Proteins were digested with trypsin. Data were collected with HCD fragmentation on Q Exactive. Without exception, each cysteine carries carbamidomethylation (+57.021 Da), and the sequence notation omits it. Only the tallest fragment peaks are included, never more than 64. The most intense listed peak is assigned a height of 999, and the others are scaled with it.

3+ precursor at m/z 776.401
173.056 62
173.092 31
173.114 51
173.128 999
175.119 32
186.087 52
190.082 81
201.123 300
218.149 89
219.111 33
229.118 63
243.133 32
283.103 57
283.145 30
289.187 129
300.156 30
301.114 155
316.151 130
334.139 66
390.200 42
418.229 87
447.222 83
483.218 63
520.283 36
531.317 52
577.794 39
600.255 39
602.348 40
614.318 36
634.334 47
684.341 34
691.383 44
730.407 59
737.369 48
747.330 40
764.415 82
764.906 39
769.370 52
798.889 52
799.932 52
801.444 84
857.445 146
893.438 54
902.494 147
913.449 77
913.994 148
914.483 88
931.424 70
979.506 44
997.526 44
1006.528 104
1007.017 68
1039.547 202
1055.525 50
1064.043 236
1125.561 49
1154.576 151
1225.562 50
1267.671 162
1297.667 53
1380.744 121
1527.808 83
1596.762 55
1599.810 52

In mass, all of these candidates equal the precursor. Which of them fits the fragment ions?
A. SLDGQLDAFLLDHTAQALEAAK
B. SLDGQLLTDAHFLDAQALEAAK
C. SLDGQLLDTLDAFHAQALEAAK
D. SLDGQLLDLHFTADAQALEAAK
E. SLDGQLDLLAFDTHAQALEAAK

Answer: A
Matches (b and y ions) = 26 for A, 15 for B, 15 for C, 15 for D and 20 for E.

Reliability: secure, 99%
Peak identities: {"218.149": "y2", "289.187": "y3", "418.229": "y4", "531.317": "y5", "602.348": "y6", "730.407": "y7", "801.444": "y8", "902.494": "y9", "1039.547": "y10", "520.283": "y10++", "1154.576": "y11", "577.794": "y11++", "1267.671": "y12", "634.334": "y12++", "1380.744": "y13", "1527.808": "y14", "764.415": "y14++", "799.932": "y15++", "857.445": "y16++", "913.994": "y17++", "1006.528": "y19++", "1064.043": "y20++", "201.123": "b2", "316.151": "b3", "614.318": "b6", "1055.525": "b20++", "997.526": "y19-H2O++", "483.218": "b5-H2O", "173.128": "a2", "173.056": "internal DG", "173.092": "internal TA", "186.087": "internal GQ", "219.111": "internal AF", "229.118": "internal LD", "243.133": "internal LE", "300.156": "internal LDA", "301.114": "internal DGQ", "334.139": "internal DAF", "447.222": "internal LDAF"}